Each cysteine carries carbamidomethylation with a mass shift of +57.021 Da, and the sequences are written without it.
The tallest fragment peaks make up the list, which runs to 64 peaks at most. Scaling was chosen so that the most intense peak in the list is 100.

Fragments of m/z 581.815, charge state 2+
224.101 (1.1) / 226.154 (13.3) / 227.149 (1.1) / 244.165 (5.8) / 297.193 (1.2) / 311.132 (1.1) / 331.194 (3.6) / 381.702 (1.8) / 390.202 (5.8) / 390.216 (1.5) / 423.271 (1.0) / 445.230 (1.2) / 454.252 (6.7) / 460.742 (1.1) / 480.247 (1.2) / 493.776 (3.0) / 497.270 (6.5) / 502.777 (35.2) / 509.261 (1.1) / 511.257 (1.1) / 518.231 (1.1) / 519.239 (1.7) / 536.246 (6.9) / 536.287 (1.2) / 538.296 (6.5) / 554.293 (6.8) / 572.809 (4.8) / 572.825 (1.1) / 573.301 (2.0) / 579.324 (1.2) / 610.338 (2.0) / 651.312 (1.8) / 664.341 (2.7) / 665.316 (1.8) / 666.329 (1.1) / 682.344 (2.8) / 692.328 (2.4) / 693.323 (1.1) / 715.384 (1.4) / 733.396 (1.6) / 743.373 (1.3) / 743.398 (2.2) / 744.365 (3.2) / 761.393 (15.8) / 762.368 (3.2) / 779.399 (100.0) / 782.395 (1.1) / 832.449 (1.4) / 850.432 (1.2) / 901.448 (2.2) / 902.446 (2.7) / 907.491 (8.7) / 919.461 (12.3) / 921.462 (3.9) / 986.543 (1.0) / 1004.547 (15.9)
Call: KPASPGRT(ph)LR (confidence 70%)
Peak labels:
| m/z | ion |
|---|---|
| 226.15 | b2+ |
| 297.19 | b3+ |
| 390.20 | y6++ |
| 538.30 | b6+ |
| 572.81 | precursor-H2O++ |
| 573.30 | precursor-NH3++ |
| 664.34 | y5-H2O+ |
| 665.32 | y5-NH3+ |
| 682.34 | y5+ |
| 761.39 | y6-H2O+ |
| 762.37 | y6-NH3+ |
| 779.40 | y6+ |
| 919.46 | y8-H2O+ |

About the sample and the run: The sample material stems from Homo sapiens. Digestion was done with trypsin. Source instrument: autoflex.